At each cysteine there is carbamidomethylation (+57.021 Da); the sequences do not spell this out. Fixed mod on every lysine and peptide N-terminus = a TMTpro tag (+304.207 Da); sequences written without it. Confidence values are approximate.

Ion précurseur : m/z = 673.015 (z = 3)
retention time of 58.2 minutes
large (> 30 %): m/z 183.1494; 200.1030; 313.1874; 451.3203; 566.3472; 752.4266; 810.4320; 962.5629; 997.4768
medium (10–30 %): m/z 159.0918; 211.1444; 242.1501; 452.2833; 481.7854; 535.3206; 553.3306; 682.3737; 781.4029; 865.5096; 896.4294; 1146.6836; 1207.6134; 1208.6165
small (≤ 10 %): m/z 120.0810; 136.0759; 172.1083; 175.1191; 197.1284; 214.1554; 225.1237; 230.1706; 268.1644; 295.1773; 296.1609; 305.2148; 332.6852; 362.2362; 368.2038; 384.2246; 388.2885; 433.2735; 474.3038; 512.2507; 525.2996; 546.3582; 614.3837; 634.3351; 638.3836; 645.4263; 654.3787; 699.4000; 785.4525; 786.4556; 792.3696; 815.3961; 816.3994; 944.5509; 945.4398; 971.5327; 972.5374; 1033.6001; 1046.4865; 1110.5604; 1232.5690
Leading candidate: FTEQPITDFCSVIR (probable, 90%)
Modifications: only the fixed ones
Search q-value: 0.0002
From protein: Zinc finger protein 277 (Znf277, E9Q6D6)
Species: Mus musculus
Observed mass: 2016.023 Da
Order taken from the database: S11-I13
Peak assignments:
- y8, 997.4768
- b4, 810.4320
- b3, 682.3737
- y6, 781.4029
- y10 M+1, 1208.6165
- b1, 452.2833
- b2, 553.3306
- y10, 1207.6134
- b2-H2O, 535.3206
- y7, 896.4294
- Imm-F, 120.0810
- whole tag, 305.2148
- y1, 175.1191
- y5, 634.3351
- y9, 1110.5604
- a3, 654.3787
- y4, 474.3038
Another precursor seems to contribute: GYLFWTEWGHYPR (3+, m/z 672.68): b2 525.2996, b3 638.3836, b4 785.4525, y6 815.3961, b5 971.5327

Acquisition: The biological material was derived from Mus musculus. Recorded for this sample: multiplex: pooled TMTpro-16plex channels of mixed experimental conditions. Digest: trypsin. Instrument used: Orbitrap Eclipse. Fragmentation used: HCD.